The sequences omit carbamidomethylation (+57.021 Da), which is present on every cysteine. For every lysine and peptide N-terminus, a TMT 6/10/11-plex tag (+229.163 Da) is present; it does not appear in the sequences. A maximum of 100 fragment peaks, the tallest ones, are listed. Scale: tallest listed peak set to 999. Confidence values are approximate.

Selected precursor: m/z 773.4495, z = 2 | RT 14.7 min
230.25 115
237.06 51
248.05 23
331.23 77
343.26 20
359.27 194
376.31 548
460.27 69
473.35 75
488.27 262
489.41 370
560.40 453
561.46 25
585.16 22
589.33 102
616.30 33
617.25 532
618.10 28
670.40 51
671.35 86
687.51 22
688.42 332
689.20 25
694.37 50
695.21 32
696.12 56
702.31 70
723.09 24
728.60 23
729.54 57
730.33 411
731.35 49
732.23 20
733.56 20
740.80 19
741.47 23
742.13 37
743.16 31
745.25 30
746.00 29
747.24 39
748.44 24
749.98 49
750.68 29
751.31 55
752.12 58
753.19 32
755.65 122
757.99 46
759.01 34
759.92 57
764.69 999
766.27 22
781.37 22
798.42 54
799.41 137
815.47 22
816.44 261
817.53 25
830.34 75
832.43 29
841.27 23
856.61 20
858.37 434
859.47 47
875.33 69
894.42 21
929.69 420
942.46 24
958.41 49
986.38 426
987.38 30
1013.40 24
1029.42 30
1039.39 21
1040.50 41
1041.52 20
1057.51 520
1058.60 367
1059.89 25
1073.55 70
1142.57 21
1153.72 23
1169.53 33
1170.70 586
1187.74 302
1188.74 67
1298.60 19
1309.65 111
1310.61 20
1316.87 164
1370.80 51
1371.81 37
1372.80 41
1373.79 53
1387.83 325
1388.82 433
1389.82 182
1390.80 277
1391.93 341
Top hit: EEELQQALK
Confidence: 99%
Formula: C62[13C]8H118N14[15N]2O22
Calculated mass: 1544.8816 Da
Precursor mass error: +1.9 ppm
Intensity explained: 66%
Backbone bonds with an ion: 8 of 8
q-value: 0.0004
Source protein: CDK-activating kinase assembly factor MAT1 (Mnat1, P51949)
Species: Mus musculus
Neutral mass: 1544.884 Da
Residues whose order the peaks leave open: none
What each peak is: 331.23 -> a1; 359.27 -> b1; 376.31 -> y1; 460.27 -> a2; 488.27 -> b2; 489.41 -> y2; 560.40 -> y3; 561.46 -> y3 13C; 589.33 -> a3; 617.25 -> b3; 618.10 -> b3 13C; 671.35 -> y4-NH3; 688.42 -> y4; 730.33 -> b4; 731.35 -> b4 13C; 764.69 -> precursor-H2O 2+; 799.41 -> y5-NH3; 816.44 -> y5; 817.53 -> y5 13C; 858.37 -> b5; 859.47 -> b5 13C; 929.69 -> y6; 986.38 -> b6; 987.38 -> b6 13C; 1057.51 -> b7; 1058.60 -> y7; 1153.72 -> b8-NH3; 1170.70 -> b8; 1187.74 -> y8; 1188.74 -> y8 13C

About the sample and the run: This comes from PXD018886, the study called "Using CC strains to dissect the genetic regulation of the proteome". Source organism: Mus musculus. Recorded for this sample: material: liver; strain: Collaborative Cross inbred strains (mixed); mixed: 10 Collaborative Cross mice of both sexes plus pooled reference channel. Digestion protease: trypsin. Instrument: Orbitrap Fusion Lumos; fragmentation: CID. Fragments were measured at unit resolution, so match them within 0.5 m/z.